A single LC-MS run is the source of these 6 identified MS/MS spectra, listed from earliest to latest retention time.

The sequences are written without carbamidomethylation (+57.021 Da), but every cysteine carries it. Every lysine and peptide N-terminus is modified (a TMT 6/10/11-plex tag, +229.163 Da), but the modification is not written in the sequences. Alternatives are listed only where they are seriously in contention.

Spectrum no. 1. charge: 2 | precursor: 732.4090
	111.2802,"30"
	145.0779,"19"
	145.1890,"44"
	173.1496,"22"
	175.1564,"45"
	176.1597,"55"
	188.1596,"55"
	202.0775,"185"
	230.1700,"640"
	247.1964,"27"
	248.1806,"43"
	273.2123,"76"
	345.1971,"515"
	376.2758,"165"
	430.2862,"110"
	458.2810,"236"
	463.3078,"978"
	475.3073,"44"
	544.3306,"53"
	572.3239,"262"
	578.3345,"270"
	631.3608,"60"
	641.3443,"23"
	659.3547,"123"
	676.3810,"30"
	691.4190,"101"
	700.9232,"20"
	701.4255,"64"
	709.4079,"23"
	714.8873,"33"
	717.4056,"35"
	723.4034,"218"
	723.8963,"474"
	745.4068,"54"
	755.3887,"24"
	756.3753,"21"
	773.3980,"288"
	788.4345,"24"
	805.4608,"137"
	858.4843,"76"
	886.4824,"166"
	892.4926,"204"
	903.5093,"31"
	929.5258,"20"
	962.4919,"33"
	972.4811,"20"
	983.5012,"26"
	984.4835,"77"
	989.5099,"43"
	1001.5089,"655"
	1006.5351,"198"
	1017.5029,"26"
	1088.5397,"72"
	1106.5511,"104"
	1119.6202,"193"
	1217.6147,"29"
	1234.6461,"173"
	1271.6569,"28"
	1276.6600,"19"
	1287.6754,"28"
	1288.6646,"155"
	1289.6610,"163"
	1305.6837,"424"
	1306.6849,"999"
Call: DLNSNIDSK
Confidence: firm, 99%
Precursor error: +0.1 ppm
Matched intensity: 68%
Assigned peaks: 376.2758 y1 +K, 463.3078 y2 +S, 578.3345 y3 +D, 691.4190 y4 +I, 805.4608 y5 +N, 892.4926 y6 +S, 1006.5351 y7 +N, 1119.6202 y8 +L, 345.1971 b1 +D, 458.2810 b2 +L, 572.3239 b3 +N, 659.3547 b4 +S, 773.3980 b5 +N, 886.4824 b6 +I, 1001.5089 b7 +D, 1088.5397 b8 +S, 788.4345 y5-NH3, 989.5099 y7-NH3, 641.3443 b4-H2O, 755.3887 b5-H2O, 756.3753 b5-NH3, 983.5012 b7-H2O, 984.4835 b7-NH3, 430.2862 a2, 544.3306 a3, 631.3608 a4, 745.4068 a5, 858.4843 a6, 723.4034 precursor-H2O^2+, 723.8963 precursor-NH3^2+, 230.1700 whole tag

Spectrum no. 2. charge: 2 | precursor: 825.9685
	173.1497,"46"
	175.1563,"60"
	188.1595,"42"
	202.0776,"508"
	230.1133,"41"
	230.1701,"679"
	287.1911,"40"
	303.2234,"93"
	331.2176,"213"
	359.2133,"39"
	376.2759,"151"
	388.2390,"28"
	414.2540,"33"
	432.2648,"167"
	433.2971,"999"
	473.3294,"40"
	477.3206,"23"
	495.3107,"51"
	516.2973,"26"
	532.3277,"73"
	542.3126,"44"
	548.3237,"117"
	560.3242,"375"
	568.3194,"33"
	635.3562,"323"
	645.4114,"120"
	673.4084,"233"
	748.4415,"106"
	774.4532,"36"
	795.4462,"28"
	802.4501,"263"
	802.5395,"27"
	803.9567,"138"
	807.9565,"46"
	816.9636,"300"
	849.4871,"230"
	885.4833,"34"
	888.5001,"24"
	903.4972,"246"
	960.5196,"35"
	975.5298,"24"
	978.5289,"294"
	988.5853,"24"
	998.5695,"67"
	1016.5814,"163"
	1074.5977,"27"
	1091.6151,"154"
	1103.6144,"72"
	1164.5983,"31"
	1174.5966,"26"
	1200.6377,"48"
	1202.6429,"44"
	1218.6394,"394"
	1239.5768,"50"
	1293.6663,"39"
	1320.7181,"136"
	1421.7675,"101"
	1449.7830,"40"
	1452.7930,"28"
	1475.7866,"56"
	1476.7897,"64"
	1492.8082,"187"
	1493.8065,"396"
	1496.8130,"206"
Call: TTQIETISDGK
Confidence: firm, 99%
Precursor error: -1.0 ppm
Matched intensity: 72%
Assigned peaks: 376.2759 y1 +K, 433.2971 y2 +G, 548.3237 y3 +D, 635.3562 y4 +S, 748.4415 y5 +I, 849.4871 y6 +T, 978.5289 y7 +E, 1091.6151 y8 +I, 1320.7181 y10 +TQ, 331.2176 b1 +T, 432.2648 b2 +T, 560.3242 b3 +Q, 673.4084 b4 +I, 802.4501 b5 +E, 903.4972 b6 +T, 1016.5814 b7 +I, 1103.6144 b8 +S, 1218.6394 b9 +D, 960.5196 y7-H2O, 1202.6429 y9-NH3, 414.2540 b2-H2O, 542.3126 b3-H2O, 885.4833 b6-H2O, 998.5695 b7-H2O, 1200.6377 b9-H2O, 303.2234 a1, 532.3277 a3, 645.4114 a4, 774.4532 a5, 988.5853 a7, 816.9636 precursor-H2O^2+, 230.1133 int. TQ, 230.1701 whole tag

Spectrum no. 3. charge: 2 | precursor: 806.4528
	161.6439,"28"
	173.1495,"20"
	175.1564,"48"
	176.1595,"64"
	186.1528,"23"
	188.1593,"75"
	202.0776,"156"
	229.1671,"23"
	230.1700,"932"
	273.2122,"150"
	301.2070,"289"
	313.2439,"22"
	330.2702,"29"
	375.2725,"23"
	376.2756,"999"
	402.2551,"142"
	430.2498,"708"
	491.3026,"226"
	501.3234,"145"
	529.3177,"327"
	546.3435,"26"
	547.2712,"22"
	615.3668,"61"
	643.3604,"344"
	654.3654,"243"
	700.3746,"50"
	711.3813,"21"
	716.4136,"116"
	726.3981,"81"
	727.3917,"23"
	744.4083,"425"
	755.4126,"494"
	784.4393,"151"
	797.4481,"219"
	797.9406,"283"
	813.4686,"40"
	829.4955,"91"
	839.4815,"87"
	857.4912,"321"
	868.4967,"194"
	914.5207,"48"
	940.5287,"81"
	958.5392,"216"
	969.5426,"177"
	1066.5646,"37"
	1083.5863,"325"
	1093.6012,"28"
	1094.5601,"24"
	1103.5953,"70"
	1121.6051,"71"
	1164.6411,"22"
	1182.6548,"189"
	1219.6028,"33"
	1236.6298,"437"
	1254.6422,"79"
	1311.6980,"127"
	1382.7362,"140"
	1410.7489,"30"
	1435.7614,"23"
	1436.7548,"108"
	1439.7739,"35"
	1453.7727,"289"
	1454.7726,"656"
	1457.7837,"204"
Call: AEVNTITYDK
Confidence: firm, 99%
Precursor error: -0.7 ppm
Matched intensity: 78%
Assigned peaks: 376.2756 y1 +K, 491.3026 y2 +D, 654.3654 y3 +Y, 755.4126 y4 +T, 868.4967 y5 +I, 969.5426 y6 +T, 1083.5863 y7 +N, 1182.6548 y8 +V, 1311.6980 y9 +E, 301.2070 b1 +A, 430.2498 b2 +E, 529.3177 b3 +V, 643.3604 b4 +N, 744.4083 b5 +T, 857.4912 b6 +I, 958.5392 b7 +T, 1121.6051 b8 +Y, 1236.6298 b9 +D, 1066.5646 y7-NH3, 1164.6411 y8-H2O, 726.3981 b5-H2O, 839.4815 b6-H2O, 940.5287 b7-H2O, 1103.5953 b8-H2O, 1219.6028 b9-NH3, 273.2122 a1, 402.2551 a2, 501.3234 a3, 615.3668 a4, 716.4136 a5, 829.4955 a6, 1093.6012 a8, 797.4481 precursor-H2O^2+, 797.9406 precursor-NH3^2+, 230.1700 whole tag

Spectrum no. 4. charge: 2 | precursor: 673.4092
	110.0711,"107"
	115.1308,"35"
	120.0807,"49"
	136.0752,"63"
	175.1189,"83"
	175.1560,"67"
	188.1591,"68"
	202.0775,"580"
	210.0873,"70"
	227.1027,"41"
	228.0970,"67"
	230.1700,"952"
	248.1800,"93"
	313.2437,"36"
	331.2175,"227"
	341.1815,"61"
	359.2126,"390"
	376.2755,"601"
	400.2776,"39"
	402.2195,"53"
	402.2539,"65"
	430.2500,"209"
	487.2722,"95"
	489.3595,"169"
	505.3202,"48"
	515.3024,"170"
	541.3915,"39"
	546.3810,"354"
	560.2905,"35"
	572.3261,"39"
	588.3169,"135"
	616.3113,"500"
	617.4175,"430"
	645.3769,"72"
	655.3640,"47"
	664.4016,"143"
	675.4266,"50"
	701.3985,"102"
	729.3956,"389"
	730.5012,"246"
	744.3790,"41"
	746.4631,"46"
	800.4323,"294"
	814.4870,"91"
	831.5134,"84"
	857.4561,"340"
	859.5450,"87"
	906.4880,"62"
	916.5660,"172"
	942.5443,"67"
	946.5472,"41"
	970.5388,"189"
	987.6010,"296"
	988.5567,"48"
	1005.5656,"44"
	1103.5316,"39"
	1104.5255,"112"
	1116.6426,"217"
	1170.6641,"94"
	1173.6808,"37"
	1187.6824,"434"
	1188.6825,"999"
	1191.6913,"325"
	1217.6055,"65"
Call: EAGEIAGLK
Confidence: firm, 99%
Precursor error: +1.5 ppm
Matched intensity: 57%
Assigned peaks: 376.2755 y1 +K, 489.3595 y2 +L, 546.3810 y3 +G, 617.4175 y4 +A, 730.5012 y5 +I, 859.5450 y6 +E, 916.5660 y7 +G, 987.6010 y8 +A, 359.2126 b1 +E, 430.2500 b2 +A, 487.2722 b3 +G, 616.3113 b4 +E, 729.3956 b5 +I, 800.4323 b6 +A, 857.4561 b7 +G, 970.5388 b8 +L, 331.2175 a1, 402.2539 a2, 588.3169 a4, 701.3985 a5, 942.5443 a8, 664.4016 precursor-H2O^2+, 230.1700 whole tag

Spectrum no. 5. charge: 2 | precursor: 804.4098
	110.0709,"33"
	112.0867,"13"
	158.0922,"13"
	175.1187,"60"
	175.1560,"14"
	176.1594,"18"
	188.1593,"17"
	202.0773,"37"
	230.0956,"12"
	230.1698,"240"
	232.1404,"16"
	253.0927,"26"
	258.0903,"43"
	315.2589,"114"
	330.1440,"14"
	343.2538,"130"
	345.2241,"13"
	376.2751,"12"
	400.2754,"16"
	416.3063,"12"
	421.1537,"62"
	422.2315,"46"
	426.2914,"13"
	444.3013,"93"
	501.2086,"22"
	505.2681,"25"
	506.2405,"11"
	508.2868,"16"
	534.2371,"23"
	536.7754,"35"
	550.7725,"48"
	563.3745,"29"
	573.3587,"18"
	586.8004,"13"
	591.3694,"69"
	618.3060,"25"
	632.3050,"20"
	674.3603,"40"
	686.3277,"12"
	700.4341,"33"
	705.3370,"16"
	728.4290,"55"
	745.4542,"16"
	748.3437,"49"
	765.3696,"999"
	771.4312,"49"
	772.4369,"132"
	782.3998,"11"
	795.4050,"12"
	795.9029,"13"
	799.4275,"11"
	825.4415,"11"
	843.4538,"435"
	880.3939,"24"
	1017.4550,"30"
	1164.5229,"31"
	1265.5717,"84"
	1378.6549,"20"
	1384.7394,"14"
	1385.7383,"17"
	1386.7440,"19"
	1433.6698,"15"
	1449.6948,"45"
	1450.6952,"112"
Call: ITFHDPCYLGR
Confidence: firm, 99%
Precursor error: -4.9 ppm
Matched intensity: 79%
Assigned peaks: 175.1187 y1 +R, 232.1404 y2 +G, 345.2241 y3 +L, 508.2868 y4 +Y, 765.3696 y6 +PC, 880.3939 y7 +D, 1017.4550 y8 +H, 1164.5229 y9 +F, 1265.5717 y10 +T, 343.2538 b1 +I, 444.3013 b2 +T, 591.3694 b3 +F, 728.4290 b4 +H, 843.4538 b5 +D, 422.2315 b5^2+, 550.7725 b7^2+ +PC, 632.3050 b8^2+ +Y, 158.0922 y1-NH3, 748.3437 y6-NH3, 426.2914 b2-H2O, 573.3587 b3-H2O, 825.4415 b5-H2O, 315.2589 a1, 416.3063 a2, 563.3745 a3, 700.4341 a4, 795.4050 precursor-H2O^2+, 795.9029 precursor-NH3^2+, 230.0956 int. PC-CO, 253.0927 int. HD, 258.0903 int. PC, 421.1537 int. PCY, 501.2086 int. TFHD, 534.2371 int. PCYL, 110.0709 Imm-H, 112.0867 Imm-R-NH3, 230.1698 whole tag

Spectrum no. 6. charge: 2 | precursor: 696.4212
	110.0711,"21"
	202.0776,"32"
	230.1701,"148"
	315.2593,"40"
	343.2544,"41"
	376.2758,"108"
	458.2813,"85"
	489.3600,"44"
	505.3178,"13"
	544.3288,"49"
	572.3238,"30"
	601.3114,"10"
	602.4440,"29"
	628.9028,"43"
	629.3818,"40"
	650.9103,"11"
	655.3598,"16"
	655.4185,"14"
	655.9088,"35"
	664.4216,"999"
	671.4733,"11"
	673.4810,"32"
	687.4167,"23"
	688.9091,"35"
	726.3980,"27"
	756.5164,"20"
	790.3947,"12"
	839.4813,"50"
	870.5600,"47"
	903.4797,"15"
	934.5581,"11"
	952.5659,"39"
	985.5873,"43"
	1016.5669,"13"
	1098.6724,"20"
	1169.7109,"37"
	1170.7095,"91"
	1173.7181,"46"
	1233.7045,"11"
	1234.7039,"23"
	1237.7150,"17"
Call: IDNM(+15.99)ALIK
Confidence: firm, 99%
Precursor error: +1.3 ppm
Matched intensity: 79%
Assigned peaks: 376.2758 y1 +K, 489.3600 y2 +I, 602.4440 y3 +L, 673.4810 y4 +A, 934.5581 y6 +NM(+15.99), 343.2544 b1 +I, 458.2813 b2 +D, 572.3238 b3 +N, 790.3947 b5 +M(+15.99)A, 903.4797 b6 +L, 1016.5669 b7 +I, 756.5164 y5-CH4SO, 870.5600 y6-CH4SO, 985.5873 y7-CH4SO, 655.3598 b4-CH4SO, 726.3980 b5-CH4SO, 839.4813 b6-CH4SO, 952.5659 b7-CH4SO, 315.2593 a1, 544.3288 a3, 664.4216 precursor-CH4SO^2+, 687.4167 precursor-H2O^2+, 230.1701 whole tag

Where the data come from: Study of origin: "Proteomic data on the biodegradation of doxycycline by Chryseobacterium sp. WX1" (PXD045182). The sample under study is from Chryseobacterium sp. P567. Recorded for this sample: strain: WX1; material: cells; time: 24 h; medium: doxycycline degradation medium. Enzyme: trypsin. The measurements used Orbitrap Exploris 480 as the mass spectrometer and HCD for fragmentation.